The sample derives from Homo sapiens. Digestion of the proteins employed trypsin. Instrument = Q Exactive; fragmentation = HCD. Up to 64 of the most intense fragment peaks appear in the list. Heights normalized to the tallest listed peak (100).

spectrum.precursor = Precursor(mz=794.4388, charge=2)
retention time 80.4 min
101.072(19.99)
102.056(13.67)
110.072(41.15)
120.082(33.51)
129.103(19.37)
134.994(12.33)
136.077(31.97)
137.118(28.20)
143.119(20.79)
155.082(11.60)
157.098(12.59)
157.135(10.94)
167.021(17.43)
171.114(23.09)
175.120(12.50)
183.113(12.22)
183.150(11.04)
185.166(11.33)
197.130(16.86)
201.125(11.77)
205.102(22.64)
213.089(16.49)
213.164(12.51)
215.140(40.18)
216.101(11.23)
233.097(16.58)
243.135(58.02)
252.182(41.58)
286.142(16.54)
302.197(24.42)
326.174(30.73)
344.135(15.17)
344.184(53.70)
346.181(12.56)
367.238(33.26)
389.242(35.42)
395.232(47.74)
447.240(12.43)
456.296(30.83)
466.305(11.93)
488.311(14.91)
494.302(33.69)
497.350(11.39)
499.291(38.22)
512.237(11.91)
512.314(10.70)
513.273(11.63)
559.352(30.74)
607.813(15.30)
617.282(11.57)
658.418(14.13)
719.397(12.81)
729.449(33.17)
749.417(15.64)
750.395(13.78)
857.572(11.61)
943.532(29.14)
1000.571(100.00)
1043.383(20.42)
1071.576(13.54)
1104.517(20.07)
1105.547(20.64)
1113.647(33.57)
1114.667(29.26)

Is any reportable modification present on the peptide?
Yes, report a heavy SILAC label on K15.

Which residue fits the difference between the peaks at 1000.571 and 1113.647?
The gap comes to 113.076. The residue that fits is leucine or isoleucine (L/I), residue mass 113.084.

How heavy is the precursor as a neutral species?
Neutral mass = 2 × (m/z − 1.00728) = 1586.863 Da.

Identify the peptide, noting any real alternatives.
IETMLGDVAVAVHPK(+8) (prob. 99%)

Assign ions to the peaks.
mz,ion
252.182,y2
389.242,y3
488.311,y4
559.352,y5
658.418,y6
729.449,y7
1000.571,y10
1113.647,y11
243.135,b2
344.184,b3
137.118,y1-H2O
326.174,b3-H2O
215.140,a2
286.142,int. LGD
346.181,int. TML
102.056,immonium E
110.072,immonium H